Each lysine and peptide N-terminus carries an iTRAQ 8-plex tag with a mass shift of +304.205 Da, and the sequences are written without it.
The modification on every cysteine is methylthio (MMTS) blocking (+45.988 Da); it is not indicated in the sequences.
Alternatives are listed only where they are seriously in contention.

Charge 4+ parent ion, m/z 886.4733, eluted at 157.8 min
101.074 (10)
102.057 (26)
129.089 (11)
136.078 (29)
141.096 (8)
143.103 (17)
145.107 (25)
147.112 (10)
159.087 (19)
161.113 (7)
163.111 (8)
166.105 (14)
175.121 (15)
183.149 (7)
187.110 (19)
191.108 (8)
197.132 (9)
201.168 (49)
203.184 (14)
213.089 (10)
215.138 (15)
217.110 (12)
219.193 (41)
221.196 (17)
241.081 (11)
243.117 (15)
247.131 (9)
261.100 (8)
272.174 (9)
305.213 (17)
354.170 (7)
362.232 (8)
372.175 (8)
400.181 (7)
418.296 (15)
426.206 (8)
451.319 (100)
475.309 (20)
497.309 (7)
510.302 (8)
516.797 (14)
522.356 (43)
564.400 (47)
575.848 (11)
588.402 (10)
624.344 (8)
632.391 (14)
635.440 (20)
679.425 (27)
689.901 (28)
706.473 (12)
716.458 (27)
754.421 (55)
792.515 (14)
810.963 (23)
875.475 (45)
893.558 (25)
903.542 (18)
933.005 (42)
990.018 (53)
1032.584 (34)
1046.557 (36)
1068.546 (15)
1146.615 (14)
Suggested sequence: GILQPHSLIDELEN[Deamidated]NLGEDQETLDLK
Probability: 0.75
Competing matches: GILQPHSLIDELENN[Deamidated]LGEDQETLDLK (0.25)
The doubt is over which residue is modified.
Neutral mass: 3541.864 Da
Fragment matches under the best match: 451.319 (y1), 754.421 (b11++), 990.018 (b15++), 564.400 (y2), 875.475 (b13++), 933.005 (b14++), 1046.557 (b16++), 689.901 (b10++), 679.425 (y3), 716.458 (b4), 893.558 (y5), 810.963 (b12++), 305.213 (whole tag), 215.138 (internal TL), 792.515 (y4), 632.391 (b9++), 575.848 (b8++), 588.402 (b3), 362.232 (b1), 510.302 (b7-H2O++), 372.175 (internal ELE), 624.344 (y8-H2O++), 400.181 (internal N[Deamidated]NLG)

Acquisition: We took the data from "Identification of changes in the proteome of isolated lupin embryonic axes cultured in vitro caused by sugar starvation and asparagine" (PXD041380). Species listed for the study: Lupinus albus and Lupinus mutabilis. The sample: material: embryonic axes; time: 96 h in vitro culture; medium: Heller medium. The digestion used trypsin. Spectra were acquired on Q Exactive.